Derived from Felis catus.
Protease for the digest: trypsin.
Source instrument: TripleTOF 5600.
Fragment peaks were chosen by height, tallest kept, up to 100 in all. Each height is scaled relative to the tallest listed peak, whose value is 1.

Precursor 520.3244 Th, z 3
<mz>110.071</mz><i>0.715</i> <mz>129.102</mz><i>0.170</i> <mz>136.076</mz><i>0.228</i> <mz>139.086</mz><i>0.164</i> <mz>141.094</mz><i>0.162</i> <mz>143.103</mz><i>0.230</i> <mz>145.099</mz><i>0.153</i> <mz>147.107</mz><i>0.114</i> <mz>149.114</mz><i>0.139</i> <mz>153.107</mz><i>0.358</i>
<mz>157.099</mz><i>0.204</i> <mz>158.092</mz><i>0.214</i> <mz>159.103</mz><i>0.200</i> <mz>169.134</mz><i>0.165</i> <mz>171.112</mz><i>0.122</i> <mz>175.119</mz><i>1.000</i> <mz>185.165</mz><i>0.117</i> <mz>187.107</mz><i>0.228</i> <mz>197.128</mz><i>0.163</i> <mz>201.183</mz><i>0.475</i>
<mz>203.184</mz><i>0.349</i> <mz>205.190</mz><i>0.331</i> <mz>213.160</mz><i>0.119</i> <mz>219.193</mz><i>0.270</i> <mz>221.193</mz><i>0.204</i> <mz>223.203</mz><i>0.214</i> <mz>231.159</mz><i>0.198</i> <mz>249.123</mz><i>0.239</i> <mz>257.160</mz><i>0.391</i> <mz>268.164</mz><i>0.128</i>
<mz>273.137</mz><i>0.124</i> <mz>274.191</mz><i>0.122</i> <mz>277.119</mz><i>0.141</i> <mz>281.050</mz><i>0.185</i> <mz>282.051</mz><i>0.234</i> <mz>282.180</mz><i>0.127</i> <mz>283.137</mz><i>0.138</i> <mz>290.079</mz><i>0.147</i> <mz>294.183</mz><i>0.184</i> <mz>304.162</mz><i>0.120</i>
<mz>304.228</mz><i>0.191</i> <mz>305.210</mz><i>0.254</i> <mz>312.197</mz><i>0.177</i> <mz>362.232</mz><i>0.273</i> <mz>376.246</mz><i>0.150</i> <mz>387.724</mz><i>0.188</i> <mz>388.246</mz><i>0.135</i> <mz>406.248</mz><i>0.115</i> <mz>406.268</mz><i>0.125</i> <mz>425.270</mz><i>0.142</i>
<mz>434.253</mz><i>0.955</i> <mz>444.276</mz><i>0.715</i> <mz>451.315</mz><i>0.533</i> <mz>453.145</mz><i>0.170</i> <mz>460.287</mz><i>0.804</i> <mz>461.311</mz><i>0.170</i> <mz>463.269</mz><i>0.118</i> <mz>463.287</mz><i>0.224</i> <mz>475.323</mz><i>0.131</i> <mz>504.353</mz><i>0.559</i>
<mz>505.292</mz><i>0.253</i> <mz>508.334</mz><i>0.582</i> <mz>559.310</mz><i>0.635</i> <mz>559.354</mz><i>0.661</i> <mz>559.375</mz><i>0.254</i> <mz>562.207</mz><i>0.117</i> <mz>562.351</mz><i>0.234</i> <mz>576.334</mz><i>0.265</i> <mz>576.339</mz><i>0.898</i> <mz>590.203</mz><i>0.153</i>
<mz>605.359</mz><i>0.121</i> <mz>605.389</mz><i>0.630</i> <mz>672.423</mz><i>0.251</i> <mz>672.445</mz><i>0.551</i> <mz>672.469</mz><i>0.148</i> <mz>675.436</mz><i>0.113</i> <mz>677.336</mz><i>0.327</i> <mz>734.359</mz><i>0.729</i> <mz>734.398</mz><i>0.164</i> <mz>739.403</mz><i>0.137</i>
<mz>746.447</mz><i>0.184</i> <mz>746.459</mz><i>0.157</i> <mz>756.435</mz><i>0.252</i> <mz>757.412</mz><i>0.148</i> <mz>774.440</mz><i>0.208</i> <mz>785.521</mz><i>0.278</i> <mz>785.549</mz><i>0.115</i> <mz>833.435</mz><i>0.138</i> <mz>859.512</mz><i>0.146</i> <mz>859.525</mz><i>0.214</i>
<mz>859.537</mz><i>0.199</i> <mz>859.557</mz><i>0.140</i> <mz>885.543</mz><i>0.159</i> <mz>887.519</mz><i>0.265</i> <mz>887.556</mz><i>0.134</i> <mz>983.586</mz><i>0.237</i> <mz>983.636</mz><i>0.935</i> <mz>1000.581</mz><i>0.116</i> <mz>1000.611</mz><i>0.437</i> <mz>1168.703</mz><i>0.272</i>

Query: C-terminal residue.
Arginine, symbol R.

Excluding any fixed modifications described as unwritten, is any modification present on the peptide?
Yes, the peptide is modified: an iTRAQ 8-plex tag on the N-terminus.

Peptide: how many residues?
The peptide is 11 residues long.

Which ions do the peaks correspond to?
158.092 y1-NH3 | 175.119 y1 | 231.159 b1 2+ | 257.160 y2-NH3 | 274.191 y2 | 305.210 whole tag | 387.724 b4 2+ | 460.287 y4 | 461.311 b1 | 559.310 b2-NH3 | 559.354 y5 | 576.339 b2 | 672.445 y6 | 746.447 a4 | 756.435 b4-H2O | 757.412 b4-NH3 | 774.440 b4 | 785.521 y7 | 859.525 a5 | 887.519 b5 | 983.586 b6-NH3 | 983.636 y9 | 1000.611 b6 | 1168.703 b8-H2O

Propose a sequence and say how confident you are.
{"(+304.21)-RDPTLLVSVVR": 0.99}

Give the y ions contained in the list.
y1, y2, y4, y5, y6, y7 and y9.

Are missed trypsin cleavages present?
The missed-cleavage count is 1, with no cut after R1.

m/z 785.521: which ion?
You are looking at y7 at m/z 785.521, which corresponds to the last 7 residues (LLVSVVR), charge 1+.